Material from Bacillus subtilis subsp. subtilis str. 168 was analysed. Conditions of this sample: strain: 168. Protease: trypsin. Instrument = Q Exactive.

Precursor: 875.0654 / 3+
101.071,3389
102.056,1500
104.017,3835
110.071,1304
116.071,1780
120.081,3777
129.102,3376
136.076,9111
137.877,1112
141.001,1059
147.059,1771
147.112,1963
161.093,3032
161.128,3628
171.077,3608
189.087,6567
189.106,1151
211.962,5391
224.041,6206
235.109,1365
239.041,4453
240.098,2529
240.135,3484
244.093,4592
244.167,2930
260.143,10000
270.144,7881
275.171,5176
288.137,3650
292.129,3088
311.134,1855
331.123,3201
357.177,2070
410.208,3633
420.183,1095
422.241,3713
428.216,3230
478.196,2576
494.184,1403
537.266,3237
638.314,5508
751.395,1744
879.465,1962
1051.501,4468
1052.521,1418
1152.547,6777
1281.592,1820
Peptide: no reliable match